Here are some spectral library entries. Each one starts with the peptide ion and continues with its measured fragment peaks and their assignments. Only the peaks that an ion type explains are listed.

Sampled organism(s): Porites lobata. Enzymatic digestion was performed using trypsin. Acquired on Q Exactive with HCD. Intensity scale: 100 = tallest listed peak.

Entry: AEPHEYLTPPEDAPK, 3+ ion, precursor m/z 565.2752
129.102 ... 6.7 y1-H2O
130.086 ... 3.4 y1-NH3
136.076 ... 13.3 immonium Y
147.113 ... 7.7 y1
169.097 ... 3.0 internal AP
171.113 ... 5.2 internal TP-CO
173.092 ... 29.5 a2
199.108 ... 3.8 internal TP
201.087 ... 19.2 b2
207.124 ... 7.5 internal PH-CO
215.139 ... 4.6 internal LT
226.155 ... 6.1 y2-H2O
227.103 ... 3.3 internal EP
235.119 ... 30.3 internal PH
244.165 ... 19.6 y2
267.108 ... 1.8 internal HE
315.203 ... 13.0 y3
328.666 ... 9.7 y6++
342.130 ... 5.7 internal PED
364.161 ... 16.2 internal EPH
377.192 ... 100.0 y7++
413.166 ... 10.5 internal PEDA
427.717 ... 3.0 y8++
430.171 ... 1.8 internal HEY
430.229 ... 8.0 y4
435.197 ... 1.8 b4
439.182 ... 21.2 internal PPED
462.216 ... 3.3 b8-H2O++
510.219 ... 24.1 internal PPEDA
527.224 ... 12.2 internal PHEY
559.272 ... 3.6 y5
638.316 ... 1.6 y6-H2O
640.308 ... 9.9 internal PHEYL
656.324 ... 66.8 y6
727.304 ... 16.8 b6
735.366 ... 7.2 y7-H2O
741.352 ... 5.4 internal PHEYLT
753.377 ... 80.8 y7
812.391 ... 5.6 a7
840.386 ... 15.4 b7
854.424 ... 7.5 y8
913.442 ... 1.8 a8
923.424 ... 9.5 b8-H2O
941.436 ... 8.7 b8
ID confidence: 99%

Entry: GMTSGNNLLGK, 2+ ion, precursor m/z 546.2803
84.081 ... 10.9 immonium K-NH3
86.097 ... 36.6 immonium L/I
87.056 ... 2.9 immonium N
104.053 ... 15.6 immonium M
129.102 ... 25.9 y1-H2O
130.086 ... 11.7 y1-NH3
145.061 ... 2.6 internal SG
147.113 ... 25.2 y1
161.074 ... 91.3 a2
161.092 ... 15.3 internal TS-CO
171.076 ... 15.3 internal TS-H2O
186.123 ... 15.6 y2-H2O
187.108 ... 5.4 y2-NH3
189.069 ... 65.7 b2
189.087 ... 19.2 internal TS
204.134 ... 100.0 y2
272.107 ... 9.7 b3-H2O
286.115 ... 2.5 internal GNN
290.116 ... 18.0 b3
317.218 ... 38.1 y3
342.178 ... 2.0 internal NNL
359.137 ... 5.9 b4-H2O
393.211 ... 2.0 y8-NH3++
399.198 ... 1.8 internal GNNL
401.724 ... 2.7 y8++
430.302 ... 7.0 y4
443.242 ... 20.0 y9-H2O++
452.248 ... 2.8 y9++
452.749 ... 2.9 y9++ 13C
508.763 ... 9.2 y10-H2O++
537.275 ... 13.0 parent-H2O++
544.344 ... 7.3 y5
644.244 ... 2.3 b7-H2O
658.391 ... 11.4 y6
715.409 ... 53.8 y7
757.327 ... 3.3 b8-H2O
802.441 ... 52.8 y8
885.476 ... 5.1 y9-H2O
903.488 ... 39.6 y9
ID confidence: 99%

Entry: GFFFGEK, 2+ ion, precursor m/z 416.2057
84.081 ... 4.5 immonium K-NH3
120.081 ... 100.0 immonium F
129.102 ... 8.0 y1-H2O
130.086 ... 3.6 y1-NH3
147.113 ... 12.1 y1
177.102 ... 90.4 a2
187.072 ... 2.1 internal GE
205.097 ... 15.3 b2
258.145 ... 3.1 y2-H2O
267.149 ... 10.9 internal FF-CO
276.156 ... 3.3 y2
295.144 ... 5.5 internal FF
314.160 ... 1.9 y5++
333.177 ... 19.9 y3
334.139 ... 1.7 internal FGE
352.165 ... 4.8 b3
480.245 ... 16.4 y4
481.209 ... 1.5 internal FFGE
627.314 ... 19.7 y5
ID confidence: 99%

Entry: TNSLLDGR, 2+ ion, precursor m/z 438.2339
74.061 ... 16.2 a1
86.097 ... 100.0 immonium L/I
87.056 ... 7.0 immonium N
88.040 ... 3.0 immonium D
158.092 ... 1.5 y1-NH3
175.119 ... 9.8 y1
188.103 ... 1.4 a2
199.071 ... 4.1 b2-NH3
216.098 ... 11.3 b2
232.140 ... 15.1 y2
285.119 ... 3.2 b3-H2O
286.104 ... 2.5 b3-NH3
303.130 ... 1.6 b3
347.167 ... 5.7 y3
460.251 ... 13.2 y4
573.336 ... 3.4 y5
660.364 ... 8.2 y6
ID confidence: 99%

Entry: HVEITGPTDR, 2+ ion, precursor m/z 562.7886
84.045 ... 9.4 immonium E-H2O
86.097 ... 20.5 immonium L/I
102.055 ... 3.5 immonium E
110.072 ... 83.8 immonium H
112.087 ... 1.1 immonium R-NH3
155.081 ... 1.1 internal GP
158.092 ... 3.8 y1-NH3
159.076 ... 1.1 internal TG
175.119 ... 25.0 y1
189.087 ... 1.1 internal TD-CO
199.071 ... 1.3 internal TD-H2O
201.123 ... 4.6 internal VE-CO
209.140 ... 100.0 a2
215.139 ... 2.8 internal IT
217.082 ... 1.5 internal TD
229.119 ... 5.6 internal VE
237.134 ... 79.2 b2
273.120 ... 1.4 y2-NH3
348.166 ... 17.2 b3-H2O
366.177 ... 8.9 b3
451.266 ... 3.1 a4
471.221 ... 1.3 y4-NH3
479.260 ... 4.7 b4
488.247 ... 1.1 y4
545.268 ... 9.6 y5
553.785 ... 1.6 parent-H2O++
637.331 ... 1.5 b6
646.315 ... 22.4 y6
759.400 ... 14.4 y7
870.429 ... 7.9 y8-H2O
888.441 ... 76.4 y8
987.509 ... 23.2 y9
ID confidence: 99%